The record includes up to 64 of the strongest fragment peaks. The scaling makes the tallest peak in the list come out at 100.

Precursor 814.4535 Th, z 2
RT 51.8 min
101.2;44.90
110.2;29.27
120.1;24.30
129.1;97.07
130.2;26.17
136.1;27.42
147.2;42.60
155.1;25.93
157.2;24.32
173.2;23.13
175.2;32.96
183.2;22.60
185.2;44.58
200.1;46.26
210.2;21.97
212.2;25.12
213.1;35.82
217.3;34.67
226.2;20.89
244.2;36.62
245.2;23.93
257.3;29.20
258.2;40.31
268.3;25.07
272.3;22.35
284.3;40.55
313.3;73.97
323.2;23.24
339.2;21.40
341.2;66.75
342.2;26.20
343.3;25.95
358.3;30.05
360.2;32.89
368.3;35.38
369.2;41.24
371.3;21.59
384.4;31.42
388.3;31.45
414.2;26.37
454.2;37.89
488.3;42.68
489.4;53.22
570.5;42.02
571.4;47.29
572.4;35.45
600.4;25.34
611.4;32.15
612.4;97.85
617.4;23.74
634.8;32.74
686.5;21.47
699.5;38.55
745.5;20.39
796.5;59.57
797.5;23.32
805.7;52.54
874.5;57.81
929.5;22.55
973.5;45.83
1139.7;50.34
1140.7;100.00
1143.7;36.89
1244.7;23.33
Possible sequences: {"LAQATGLVEQQTLQK": 0.99}
Mods: none | Calculated monoisotopic mass: 1626.8941 Da | Bonds covered: 11 of 14 | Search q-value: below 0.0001 | Order taken from the database: L1-A2, G6-L7, L13-Q14
Peaks accounted for:
y1-H2O 129.1
y1 147.2
a2 157.2
b2 185.2
y2-H2O 257.3
b3 313.3
y3-NH3 371.3
b4 384.4
y3 388.3
y4 489.4
y5-NH3 600.4
y5 617.4
y6 745.5
p-H2O++ 805.7
y7 874.5
y8 973.5
b11 1139.7
y10 1143.7
y11 1244.7

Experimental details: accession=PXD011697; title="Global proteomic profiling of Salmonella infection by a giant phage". Recorded for this sample: organism: Salmonella enterica serovar Typhimurium; material: cells; medium: M9CA medium with glucose. Proteins were proteolysed with trypsin. The mass spectrometer used for acquisition was Orbitrap Fusion Lumos. Fragment m/z values are accurate only to about 0.5.